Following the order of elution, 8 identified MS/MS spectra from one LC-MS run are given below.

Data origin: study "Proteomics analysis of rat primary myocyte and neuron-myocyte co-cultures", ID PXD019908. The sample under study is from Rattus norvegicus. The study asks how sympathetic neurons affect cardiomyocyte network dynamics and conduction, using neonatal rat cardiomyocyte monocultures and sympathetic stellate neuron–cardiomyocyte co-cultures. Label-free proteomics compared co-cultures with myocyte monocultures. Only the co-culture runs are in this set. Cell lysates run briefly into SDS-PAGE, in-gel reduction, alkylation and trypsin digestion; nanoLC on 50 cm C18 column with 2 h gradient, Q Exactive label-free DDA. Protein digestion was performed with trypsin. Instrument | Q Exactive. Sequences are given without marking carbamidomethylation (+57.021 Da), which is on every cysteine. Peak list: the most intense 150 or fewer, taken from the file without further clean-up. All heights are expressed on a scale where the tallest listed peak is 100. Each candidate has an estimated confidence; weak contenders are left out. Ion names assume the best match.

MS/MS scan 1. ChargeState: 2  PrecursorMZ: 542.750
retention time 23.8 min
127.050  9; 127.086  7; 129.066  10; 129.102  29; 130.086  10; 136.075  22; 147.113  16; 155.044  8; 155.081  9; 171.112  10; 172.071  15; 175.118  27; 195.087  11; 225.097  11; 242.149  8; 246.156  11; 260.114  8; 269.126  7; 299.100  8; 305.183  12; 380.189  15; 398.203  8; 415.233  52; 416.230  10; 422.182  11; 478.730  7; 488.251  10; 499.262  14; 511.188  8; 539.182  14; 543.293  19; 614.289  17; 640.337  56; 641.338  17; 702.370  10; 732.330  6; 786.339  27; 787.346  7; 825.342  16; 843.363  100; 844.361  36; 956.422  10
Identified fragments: 129.066 -> b2 | 129.102 -> y1-H2O | 130.086 -> y1-NH3 | 147.113 -> y1 | 242.149 -> b3 | 305.183 -> y3 | 422.182 -> y9 2+ | 478.730 -> y10 2+ | 499.262 -> y5 | 614.289 -> y6 | 786.339 -> y8 | 787.346 -> y8 M+1 | 825.342 -> y9-H2O | 843.363 -> y9 | 844.361 -> y9 M+1
Best candidate: GALGGDDGHGTK
Confidence: strong
Formula: C43H69N15O18 | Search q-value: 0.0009

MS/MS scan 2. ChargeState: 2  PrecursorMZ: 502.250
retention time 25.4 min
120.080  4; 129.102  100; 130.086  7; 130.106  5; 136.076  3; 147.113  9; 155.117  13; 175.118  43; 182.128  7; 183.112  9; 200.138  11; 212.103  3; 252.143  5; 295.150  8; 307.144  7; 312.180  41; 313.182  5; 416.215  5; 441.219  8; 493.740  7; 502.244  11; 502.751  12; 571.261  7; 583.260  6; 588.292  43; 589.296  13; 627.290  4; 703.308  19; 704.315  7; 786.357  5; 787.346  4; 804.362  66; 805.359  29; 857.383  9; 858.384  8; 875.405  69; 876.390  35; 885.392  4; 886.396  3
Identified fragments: 120.080 -> F immonium | 175.118 -> y1 | 182.128 -> b2-H2O | 183.112 -> b2-NH3 | 200.138 -> b2 | 295.150 -> y2-NH3 | 312.180 -> y2 | 313.182 -> y2 M+1 | 416.215 -> b4 | 441.219 -> y3 | 493.740 -> precursor-NH3 2+ | 571.261 -> y4-NH3 | 588.292 -> y4 | 589.296 -> y4 M+1 | 703.308 -> y5 | 704.315 -> y5 M+1 | 786.357 -> y6-H2O | 787.346 -> y6-NH3 | 804.362 -> y6 | 805.359 -> y6 M+1 | 857.383 -> y7-H2O | 858.384 -> y7-H2O M+1 | 875.405 -> y7
Best candidate: KATDFEHR
Confidence: very strong
Formula: C43H66N14O14 | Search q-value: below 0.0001

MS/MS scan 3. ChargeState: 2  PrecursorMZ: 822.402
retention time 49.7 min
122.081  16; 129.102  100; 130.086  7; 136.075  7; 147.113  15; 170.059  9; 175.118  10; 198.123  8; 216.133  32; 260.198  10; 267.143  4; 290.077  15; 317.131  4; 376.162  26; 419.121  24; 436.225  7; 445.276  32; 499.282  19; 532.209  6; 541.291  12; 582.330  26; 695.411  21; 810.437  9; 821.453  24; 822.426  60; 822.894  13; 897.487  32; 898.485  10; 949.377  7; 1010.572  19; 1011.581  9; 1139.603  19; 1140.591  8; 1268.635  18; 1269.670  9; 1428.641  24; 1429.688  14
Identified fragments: 129.102 -> y1-H2O | 130.086 -> y1-NH3 | 147.113 -> y1 | 198.123 -> b2-H2O | 216.133 -> b2 | 260.198 -> y2 | 290.077 -> int(CE) | 376.162 -> b3 | 419.121 -> int(CEE) | 436.225 -> int(LHGQ) | 445.276 -> y4 | 582.330 -> y5 | 695.411 -> y6 | 810.437 -> y7 | 897.487 -> y8 | 898.485 -> y8 M+1 | 949.377 -> b8 | 1010.572 -> y9 | 1011.581 -> y9 M+1 | 1139.603 -> y10 | 1268.635 -> y11 | 1428.641 -> y12
Best candidate: SKCEELSDLHGQLK
Confidence: very strong
Formula: C68H114N20O25S | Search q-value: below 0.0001

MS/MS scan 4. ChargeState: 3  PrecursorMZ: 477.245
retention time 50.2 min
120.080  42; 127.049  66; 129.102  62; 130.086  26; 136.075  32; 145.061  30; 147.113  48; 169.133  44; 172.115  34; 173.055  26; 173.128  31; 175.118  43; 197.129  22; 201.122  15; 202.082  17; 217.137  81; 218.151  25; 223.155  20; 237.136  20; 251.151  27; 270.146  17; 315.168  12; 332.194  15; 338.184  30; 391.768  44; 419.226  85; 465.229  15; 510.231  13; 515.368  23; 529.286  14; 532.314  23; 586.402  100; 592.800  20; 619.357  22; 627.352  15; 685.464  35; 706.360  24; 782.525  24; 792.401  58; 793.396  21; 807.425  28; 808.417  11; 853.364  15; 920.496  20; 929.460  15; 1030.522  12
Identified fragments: 129.102 -> y1-H2O | 130.086 -> y1-NH3 | 145.061 -> a2 | 147.113 -> y1 | 173.055 -> b2 | 201.122 -> y2-NH3 | 218.151 -> y2 | 315.168 -> y3-NH3 | 332.194 -> y3 | 338.184 -> int(TVH) | 419.226 -> y4 | 510.231 -> b5 | 529.286 -> y10 2+ | 532.314 -> y5 | 706.360 -> y7 | 807.425 -> y8 | 920.496 -> y9
Best candidate: GDTVHLTSSISNAK
Confidence: very strong
Formula: C59H100N18O23 | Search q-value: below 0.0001

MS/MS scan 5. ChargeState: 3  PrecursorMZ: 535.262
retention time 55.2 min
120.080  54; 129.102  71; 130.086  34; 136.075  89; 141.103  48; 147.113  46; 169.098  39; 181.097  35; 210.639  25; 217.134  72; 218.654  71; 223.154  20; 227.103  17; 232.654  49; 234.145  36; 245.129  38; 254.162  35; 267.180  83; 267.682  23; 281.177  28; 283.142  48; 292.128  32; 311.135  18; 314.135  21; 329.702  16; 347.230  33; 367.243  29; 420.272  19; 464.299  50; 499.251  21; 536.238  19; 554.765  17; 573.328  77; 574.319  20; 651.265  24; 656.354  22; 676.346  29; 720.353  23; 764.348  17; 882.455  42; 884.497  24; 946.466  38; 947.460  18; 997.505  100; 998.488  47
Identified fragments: 120.080 -> F immonium | 129.102 -> y1-H2O | 130.086 -> y1-NH3 | 136.075 -> Y immonium | 141.103 -> a2 | 147.113 -> y1 | 169.098 -> b2 | 234.145 -> y2 | 347.230 -> y3 | 499.251 -> y9 2+ | 554.765 -> y10-NH3 2+ | 676.346 -> y6 | 997.505 -> y9
Best candidate: APFYQPSHAEELSK
Confidence: strong
Formula: C73H106N18O23 | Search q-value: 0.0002
Probably co-isolated: LPRPPPPEM(+15.99)PESLK/3 at m/z 535.29, with 367.243 -> b3 | 464.299 -> b4 | 573.328 -> y5 | 884.497 -> b8

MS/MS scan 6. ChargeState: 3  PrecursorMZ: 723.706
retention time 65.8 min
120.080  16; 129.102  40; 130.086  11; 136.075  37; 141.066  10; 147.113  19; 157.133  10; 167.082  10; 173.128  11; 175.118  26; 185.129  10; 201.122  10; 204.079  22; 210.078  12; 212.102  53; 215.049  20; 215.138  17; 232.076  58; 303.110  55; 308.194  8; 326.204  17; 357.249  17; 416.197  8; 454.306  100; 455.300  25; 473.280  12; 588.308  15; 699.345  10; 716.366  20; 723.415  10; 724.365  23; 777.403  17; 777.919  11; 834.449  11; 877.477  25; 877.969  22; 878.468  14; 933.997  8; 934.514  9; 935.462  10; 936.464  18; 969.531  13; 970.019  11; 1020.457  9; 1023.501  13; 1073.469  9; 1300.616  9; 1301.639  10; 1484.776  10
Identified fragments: 129.102 -> y1-H2O | 130.086 -> y1-NH3 | 147.113 -> y1 | 157.133 -> int(AL-CO) | 173.128 -> int(LS-CO) | 185.129 -> int(AL) | 201.122 -> int(LS) | 204.079 -> a2 | 232.076 -> b2 | 303.110 -> b3 | 357.249 -> y3 | 416.197 -> b4 | 454.306 -> y4 | 777.403 -> y14 2+ | 877.477 -> y16 2+ | 933.997 -> y17 2+ | 969.531 -> y18 2+
Best candidate: ACALSIAESCRPGDKVPPIK
Confidence: strong
Formula: C92H157N27O29S2 | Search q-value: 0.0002

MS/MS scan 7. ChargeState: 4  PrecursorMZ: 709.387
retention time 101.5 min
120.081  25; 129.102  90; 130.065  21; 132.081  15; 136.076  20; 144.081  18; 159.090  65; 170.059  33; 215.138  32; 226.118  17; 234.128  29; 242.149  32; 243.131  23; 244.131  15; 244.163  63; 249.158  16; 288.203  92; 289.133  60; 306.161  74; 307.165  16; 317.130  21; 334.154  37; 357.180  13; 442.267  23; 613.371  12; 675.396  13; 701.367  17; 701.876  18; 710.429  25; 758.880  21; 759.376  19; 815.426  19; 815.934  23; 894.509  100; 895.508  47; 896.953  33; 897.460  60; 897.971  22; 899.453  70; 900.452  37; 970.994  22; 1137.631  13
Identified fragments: 215.138 -> a2 | 243.131 -> b2 | 288.203 -> y2 | 357.180 -> b3 | 613.371 -> y5 | 675.396 -> y12 2+ | 894.509 -> y8 | 895.508 -> y8 M+1 | 1137.631 -> y10
Best candidate: IENMEDKATLVLQIVDKPSPPLDIR
Confidence: strong
Formula: C125H212N32O40S | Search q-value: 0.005

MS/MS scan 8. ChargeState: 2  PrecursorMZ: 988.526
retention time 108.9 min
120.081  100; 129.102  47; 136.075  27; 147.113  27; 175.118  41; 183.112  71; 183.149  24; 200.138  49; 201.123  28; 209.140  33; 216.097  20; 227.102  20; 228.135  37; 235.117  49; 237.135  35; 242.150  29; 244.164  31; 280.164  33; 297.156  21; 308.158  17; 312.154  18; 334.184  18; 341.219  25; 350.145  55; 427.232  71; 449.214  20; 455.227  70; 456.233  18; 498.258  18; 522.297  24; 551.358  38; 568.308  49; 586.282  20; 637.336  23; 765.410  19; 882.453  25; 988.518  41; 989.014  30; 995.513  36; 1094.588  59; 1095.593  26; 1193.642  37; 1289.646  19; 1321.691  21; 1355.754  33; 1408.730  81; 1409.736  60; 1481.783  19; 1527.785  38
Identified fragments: 120.081 -> F immonium | 175.118 -> y1 | 280.164 -> a3 | 308.158 -> b3 | 427.232 -> a4 | 455.227 -> b4 | 456.233 -> b4 M+1 | 498.258 -> y8 2+ | 522.297 -> y4 | 568.308 -> b5 | 637.336 -> y5 | 765.410 -> y6 | 882.453 -> b8 | 988.518 -> precursor 2+ | 989.014 -> precursor 2+ M+1 | 995.513 -> y8 | 1094.588 -> y9 | 1095.593 -> y9 M+1 | 1193.642 -> y10 | 1321.691 -> y11 | 1408.730 -> y12 | 1409.736 -> y12 M+1
Best candidate: (-17.03)-QPVFISQVVTEKDFLSR
Confidence: very strong
Formula: C91H142N22O27 | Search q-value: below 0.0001